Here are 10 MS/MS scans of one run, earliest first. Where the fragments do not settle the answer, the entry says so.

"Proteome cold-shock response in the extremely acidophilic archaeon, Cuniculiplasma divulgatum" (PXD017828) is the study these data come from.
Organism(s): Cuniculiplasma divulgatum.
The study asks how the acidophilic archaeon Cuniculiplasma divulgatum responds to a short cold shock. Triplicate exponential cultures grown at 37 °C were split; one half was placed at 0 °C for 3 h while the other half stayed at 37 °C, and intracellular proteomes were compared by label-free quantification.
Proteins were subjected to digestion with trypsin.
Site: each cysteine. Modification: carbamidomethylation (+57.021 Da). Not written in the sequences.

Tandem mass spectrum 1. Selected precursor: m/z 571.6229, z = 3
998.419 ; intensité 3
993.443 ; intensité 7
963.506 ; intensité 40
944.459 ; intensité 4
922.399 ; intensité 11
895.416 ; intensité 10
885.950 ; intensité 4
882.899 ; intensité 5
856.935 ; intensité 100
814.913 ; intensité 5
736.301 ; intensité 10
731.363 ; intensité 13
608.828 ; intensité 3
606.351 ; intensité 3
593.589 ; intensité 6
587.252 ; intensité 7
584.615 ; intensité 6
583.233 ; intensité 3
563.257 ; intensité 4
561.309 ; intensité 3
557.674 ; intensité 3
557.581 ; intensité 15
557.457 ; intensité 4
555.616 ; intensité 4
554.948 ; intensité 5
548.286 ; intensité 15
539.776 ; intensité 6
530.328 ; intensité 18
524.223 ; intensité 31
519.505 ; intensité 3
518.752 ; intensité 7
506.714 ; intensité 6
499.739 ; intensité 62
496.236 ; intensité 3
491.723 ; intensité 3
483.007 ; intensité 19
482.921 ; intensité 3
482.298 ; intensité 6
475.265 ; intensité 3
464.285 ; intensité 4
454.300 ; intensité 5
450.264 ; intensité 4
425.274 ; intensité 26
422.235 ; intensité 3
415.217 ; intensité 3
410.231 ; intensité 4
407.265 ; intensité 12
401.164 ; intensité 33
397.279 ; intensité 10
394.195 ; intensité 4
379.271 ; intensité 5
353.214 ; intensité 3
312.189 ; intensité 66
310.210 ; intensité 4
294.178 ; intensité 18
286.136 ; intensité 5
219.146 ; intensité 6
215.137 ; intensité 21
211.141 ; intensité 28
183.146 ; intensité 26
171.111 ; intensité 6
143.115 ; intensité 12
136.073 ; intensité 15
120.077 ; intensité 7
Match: KIVEEDTEYLATSSK (about even)
Marked peaks: Imm-Y 136.073, y6 606.351, b13-H2O^2+ 731.363, parent^2+ 856.935, b8 944.459

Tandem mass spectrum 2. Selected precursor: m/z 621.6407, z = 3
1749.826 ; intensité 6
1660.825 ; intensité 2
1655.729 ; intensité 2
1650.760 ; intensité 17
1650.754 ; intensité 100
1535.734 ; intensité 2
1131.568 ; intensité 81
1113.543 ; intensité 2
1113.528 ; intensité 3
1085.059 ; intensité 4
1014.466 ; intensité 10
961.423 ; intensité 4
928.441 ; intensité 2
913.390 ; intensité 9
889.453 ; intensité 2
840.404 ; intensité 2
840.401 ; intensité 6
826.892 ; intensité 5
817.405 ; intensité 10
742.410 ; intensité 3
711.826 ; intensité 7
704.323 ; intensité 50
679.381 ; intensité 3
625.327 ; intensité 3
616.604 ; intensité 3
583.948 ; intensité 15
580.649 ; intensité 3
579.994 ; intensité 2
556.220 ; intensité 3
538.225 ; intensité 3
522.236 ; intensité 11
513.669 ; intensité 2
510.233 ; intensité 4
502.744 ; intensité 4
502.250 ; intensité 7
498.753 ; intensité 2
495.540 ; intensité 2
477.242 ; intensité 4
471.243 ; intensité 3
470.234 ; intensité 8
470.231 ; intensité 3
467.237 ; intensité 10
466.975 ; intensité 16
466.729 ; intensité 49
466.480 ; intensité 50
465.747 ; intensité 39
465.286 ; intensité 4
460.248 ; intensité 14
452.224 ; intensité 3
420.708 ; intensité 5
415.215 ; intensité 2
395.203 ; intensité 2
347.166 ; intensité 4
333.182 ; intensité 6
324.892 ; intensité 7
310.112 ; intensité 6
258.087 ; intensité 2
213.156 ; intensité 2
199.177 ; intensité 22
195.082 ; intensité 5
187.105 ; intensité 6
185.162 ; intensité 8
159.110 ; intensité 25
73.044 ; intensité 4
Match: IVDLDGHVSSPCIHGEK (almost certain)
Chemical formula: C79H127N23O27S
Matched intensity: 25%
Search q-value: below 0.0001
Order not fixed by the main ion series: D5-H7, P11-I13, G15-K17
Marked peaks: a2 185.162, b2 213.156, y3 333.182, y7^2+ 420.708, y4-H2O 452.224, y4 470.234, y16^3+ 583.948, y13^2+ 711.826, y7 840.404, y9 1014.466, y10 1113.543, y14 1535.734, y15 1650.754, y16 1749.826

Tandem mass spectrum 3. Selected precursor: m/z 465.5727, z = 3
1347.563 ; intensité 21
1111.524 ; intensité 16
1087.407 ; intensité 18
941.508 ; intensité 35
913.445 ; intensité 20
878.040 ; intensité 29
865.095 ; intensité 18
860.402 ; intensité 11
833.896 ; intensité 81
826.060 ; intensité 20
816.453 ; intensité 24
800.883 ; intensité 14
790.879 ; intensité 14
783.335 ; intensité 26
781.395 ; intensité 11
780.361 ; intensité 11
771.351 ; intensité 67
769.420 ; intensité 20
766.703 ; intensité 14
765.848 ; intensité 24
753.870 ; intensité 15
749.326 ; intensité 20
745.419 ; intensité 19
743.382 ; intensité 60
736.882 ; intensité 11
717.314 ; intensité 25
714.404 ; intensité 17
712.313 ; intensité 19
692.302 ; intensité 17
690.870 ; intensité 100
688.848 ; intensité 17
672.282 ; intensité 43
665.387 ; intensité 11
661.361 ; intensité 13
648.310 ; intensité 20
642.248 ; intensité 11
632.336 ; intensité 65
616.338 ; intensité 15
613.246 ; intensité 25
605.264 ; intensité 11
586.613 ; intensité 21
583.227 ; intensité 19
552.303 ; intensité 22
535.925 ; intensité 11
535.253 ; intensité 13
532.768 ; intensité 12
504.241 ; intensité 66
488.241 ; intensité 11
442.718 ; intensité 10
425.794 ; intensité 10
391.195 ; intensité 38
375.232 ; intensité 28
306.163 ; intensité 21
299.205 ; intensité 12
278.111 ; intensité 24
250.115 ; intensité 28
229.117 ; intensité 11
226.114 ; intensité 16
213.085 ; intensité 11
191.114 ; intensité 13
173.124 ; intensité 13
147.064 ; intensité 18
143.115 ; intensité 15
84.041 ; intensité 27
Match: EEEKDVLEYIK (about even)
Marked peaks: y4 552.303, b5-H2O 613.246, y5 665.387, b6-H2O 712.313

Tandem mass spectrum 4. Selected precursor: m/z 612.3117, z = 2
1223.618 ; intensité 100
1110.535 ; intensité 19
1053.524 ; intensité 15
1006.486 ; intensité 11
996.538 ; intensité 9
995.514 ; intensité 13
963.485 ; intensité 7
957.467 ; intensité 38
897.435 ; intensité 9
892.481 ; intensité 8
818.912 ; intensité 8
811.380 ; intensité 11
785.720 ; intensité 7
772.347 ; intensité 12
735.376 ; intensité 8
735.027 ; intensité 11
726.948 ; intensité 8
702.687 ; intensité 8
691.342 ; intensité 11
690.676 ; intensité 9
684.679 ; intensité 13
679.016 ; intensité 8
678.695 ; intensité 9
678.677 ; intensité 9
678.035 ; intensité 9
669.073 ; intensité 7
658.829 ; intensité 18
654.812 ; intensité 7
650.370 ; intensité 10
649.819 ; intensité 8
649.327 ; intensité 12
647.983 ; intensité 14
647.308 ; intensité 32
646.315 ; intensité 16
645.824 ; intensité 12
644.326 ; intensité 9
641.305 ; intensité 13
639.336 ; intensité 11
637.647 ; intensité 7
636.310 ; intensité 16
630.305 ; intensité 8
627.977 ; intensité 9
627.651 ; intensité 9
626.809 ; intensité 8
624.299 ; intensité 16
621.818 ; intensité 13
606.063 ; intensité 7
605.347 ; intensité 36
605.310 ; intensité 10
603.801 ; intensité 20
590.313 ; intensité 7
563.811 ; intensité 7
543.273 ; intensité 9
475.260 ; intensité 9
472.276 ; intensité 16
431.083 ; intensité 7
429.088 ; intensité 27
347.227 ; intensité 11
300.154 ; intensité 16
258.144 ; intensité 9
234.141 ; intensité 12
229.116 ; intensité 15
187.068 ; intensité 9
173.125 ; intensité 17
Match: IDALDYSELGK (highly likely)
Chemical formula: C54H86N12O20
Matched intensity: 25%
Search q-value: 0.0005
Order not fixed by the main ion series: D5-Y6, S7-K11
Marked peaks: b2 229.116, y5-H2O^2+ 258.144, b3 300.154, parent-NH3^2+ 603.801, b6 691.342, y7 811.380, y9 995.514, y10 1110.535, parent 1223.618

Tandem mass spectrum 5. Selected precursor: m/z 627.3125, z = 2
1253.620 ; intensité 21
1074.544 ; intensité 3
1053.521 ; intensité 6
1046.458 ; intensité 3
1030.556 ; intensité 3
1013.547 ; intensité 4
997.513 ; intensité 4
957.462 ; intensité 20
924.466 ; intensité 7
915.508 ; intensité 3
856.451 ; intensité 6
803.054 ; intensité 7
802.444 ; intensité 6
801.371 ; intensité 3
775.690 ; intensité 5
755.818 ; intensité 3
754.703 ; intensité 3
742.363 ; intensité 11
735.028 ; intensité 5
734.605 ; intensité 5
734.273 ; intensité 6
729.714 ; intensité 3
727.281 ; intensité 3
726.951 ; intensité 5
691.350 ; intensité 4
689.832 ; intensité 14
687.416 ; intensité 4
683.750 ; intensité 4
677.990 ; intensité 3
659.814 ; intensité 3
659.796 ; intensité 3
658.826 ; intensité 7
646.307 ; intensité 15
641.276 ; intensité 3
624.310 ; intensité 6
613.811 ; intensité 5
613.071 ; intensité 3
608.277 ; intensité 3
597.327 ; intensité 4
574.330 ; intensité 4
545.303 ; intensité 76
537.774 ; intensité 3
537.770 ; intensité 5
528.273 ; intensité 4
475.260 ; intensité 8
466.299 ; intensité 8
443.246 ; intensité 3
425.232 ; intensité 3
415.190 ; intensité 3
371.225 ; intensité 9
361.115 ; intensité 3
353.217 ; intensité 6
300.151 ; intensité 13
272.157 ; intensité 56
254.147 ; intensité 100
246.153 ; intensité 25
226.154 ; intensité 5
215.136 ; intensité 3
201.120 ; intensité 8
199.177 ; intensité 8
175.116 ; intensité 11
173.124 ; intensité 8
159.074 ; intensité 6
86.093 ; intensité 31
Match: SIGELISYDEK (about even)
Marked peaks: b2 201.120, y5 641.276, y9 1053.521, parent 1253.620

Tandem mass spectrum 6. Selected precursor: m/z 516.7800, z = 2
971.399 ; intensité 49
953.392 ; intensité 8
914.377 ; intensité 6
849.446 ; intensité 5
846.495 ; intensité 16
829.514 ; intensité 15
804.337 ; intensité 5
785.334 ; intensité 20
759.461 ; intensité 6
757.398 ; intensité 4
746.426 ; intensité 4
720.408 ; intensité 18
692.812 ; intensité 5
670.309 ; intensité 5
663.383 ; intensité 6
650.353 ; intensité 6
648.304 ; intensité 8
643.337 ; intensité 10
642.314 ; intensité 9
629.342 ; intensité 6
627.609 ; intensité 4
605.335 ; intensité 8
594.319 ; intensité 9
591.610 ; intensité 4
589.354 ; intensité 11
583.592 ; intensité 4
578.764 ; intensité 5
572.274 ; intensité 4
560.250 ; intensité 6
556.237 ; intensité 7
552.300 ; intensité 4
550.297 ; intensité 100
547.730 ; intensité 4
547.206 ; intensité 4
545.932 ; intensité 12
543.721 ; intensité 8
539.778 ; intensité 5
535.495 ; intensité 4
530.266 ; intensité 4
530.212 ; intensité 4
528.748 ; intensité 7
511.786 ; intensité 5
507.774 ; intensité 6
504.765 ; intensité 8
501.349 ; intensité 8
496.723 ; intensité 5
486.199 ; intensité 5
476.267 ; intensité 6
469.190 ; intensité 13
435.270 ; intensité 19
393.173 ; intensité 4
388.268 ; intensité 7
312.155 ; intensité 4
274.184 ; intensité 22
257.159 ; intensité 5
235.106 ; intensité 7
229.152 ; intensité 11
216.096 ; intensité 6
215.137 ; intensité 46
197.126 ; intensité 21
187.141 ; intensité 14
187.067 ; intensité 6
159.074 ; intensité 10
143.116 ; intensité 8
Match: DASGILSEIK (highly likely)
Chemical formula: C44H77N11O17
Matched intensity: 8%
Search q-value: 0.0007
Order not fixed by the main ion series: D1-A2, G4-I5, S7-K10
Marked peaks: a2 159.074, y4 476.267, parent-H2O^2+ 507.774, y5 589.354, y7 759.461, y8 846.495

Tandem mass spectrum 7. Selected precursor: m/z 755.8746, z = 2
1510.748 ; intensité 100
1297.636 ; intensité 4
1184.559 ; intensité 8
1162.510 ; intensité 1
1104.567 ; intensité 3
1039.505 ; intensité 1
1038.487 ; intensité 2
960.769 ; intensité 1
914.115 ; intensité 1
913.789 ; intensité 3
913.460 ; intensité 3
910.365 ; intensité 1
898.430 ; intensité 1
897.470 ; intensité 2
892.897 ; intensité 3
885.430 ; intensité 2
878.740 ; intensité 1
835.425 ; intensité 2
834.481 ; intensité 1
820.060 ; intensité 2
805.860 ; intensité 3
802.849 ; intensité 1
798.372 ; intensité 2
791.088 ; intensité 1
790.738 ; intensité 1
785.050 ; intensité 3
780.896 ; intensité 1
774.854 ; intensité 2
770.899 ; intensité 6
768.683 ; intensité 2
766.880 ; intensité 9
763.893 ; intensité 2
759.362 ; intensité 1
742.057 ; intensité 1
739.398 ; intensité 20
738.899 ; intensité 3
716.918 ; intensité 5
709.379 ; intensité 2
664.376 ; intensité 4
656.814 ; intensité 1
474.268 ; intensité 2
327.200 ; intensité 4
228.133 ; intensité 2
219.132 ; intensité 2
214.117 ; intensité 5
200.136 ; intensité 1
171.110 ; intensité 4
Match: VNLFDSYPEALDK (highly likely)
Chemical formula: C69H103N15O23
Matched intensity: 53%
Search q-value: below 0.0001
Order not fixed by the main ion series: V1-N2, D5-S6, Y7-K13
Marked peaks: b2 214.117, b3 327.200, b4 474.268, y7 835.425, y10 1184.559, y11 1297.636, parent 1510.748

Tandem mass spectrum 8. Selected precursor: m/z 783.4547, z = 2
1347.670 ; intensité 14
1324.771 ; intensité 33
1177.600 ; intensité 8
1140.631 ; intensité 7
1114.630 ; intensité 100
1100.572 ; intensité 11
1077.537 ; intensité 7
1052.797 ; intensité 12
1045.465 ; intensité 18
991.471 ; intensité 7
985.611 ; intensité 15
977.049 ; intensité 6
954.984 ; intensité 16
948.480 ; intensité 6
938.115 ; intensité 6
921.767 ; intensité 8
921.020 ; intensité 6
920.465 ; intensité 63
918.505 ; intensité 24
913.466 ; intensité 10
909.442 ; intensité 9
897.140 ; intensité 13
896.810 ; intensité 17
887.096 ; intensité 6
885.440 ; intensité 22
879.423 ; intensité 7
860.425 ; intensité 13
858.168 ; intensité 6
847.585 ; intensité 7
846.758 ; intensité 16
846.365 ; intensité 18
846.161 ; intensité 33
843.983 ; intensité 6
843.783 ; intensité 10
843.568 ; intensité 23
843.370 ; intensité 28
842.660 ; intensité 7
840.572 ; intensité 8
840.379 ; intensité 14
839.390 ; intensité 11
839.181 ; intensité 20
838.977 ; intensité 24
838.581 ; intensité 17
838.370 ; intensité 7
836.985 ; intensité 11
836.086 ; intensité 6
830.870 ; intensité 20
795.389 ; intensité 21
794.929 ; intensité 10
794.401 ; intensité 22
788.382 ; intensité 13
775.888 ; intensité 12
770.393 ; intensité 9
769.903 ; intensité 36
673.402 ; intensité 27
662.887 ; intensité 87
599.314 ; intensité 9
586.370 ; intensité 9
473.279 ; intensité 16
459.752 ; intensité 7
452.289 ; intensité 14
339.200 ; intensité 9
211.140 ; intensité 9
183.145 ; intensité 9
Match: GAIPIPVPFNSVVQK (highly likely)
Chemical formula: C74H120N18O19
Matched intensity: 26%
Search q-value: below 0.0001
Order not fixed by the main ion series: G1-I3, P6-V7, P8-K15
Marked peaks: b4 339.200, b5 452.289, y8^2+ 459.752, y12^2+ 662.887, y8 918.505, y10 1114.630, y12 1324.771

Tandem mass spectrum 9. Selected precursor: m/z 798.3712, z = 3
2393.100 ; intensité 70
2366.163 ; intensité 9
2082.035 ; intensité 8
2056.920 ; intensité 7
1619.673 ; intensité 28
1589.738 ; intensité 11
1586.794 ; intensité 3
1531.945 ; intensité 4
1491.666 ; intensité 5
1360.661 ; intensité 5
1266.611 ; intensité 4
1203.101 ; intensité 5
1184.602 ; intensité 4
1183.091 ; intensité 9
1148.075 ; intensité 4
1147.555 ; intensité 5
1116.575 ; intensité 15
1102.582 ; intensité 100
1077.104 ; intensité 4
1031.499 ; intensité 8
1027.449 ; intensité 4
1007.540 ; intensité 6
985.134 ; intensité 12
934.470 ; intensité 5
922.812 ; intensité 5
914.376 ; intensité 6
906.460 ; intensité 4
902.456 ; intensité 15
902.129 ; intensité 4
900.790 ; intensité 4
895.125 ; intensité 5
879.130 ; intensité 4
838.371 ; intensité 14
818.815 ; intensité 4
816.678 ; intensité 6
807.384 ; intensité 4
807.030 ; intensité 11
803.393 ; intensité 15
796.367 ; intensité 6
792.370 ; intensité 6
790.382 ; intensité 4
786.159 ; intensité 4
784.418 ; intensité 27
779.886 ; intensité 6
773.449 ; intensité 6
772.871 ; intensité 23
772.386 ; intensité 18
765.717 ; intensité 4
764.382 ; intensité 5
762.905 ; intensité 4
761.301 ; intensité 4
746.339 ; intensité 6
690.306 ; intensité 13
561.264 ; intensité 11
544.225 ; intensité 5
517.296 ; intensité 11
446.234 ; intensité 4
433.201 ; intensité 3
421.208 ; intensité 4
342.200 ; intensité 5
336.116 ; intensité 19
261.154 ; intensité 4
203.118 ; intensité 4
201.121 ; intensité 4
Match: VMQDYNYITSFEVIEDGQGGK (highly likely)
Chemical formula: C105H157N25O37S
Matched intensity: 25%
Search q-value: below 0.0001
Order not fixed by the main ion series: V1-Y7, T9-F11, G17-Q18, G19-K21
Marked peaks: a2 203.118, y3 261.154, y5 446.234, y6 561.264, y7 690.306, parent-H2O^3+ 792.370, y8 803.393, y9 902.456, b7 914.376, b8 1027.449, y10 1031.499, b12 1491.666, parent 2393.100

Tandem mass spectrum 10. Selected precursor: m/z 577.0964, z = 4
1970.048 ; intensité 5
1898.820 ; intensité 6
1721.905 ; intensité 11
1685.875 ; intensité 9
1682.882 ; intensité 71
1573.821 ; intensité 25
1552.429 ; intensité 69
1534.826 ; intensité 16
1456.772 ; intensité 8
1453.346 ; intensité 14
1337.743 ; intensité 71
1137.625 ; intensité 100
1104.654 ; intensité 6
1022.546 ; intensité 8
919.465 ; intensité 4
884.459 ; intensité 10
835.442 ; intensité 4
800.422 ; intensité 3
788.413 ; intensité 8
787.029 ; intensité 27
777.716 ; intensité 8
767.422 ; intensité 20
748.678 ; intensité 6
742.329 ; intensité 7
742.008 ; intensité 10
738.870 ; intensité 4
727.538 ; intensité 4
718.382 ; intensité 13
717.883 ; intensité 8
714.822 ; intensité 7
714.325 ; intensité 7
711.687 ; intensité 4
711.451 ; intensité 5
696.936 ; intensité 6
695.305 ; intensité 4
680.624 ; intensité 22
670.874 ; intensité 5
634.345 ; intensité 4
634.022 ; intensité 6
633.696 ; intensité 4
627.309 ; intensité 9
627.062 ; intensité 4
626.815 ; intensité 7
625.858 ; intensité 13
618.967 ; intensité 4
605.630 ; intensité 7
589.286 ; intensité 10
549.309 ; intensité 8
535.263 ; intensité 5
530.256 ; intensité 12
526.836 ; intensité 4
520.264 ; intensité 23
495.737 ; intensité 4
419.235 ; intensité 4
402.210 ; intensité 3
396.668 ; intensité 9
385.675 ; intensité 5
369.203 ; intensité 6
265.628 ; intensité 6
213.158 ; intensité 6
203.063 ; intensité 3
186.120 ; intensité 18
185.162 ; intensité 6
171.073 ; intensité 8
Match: RNLLDTSIQLVVNKPGLVIGR (about even)
Marked peaks: y10^2+ 526.836, y13^2+ 696.936, y7 711.451, b7 800.422, b10-NH3 1137.625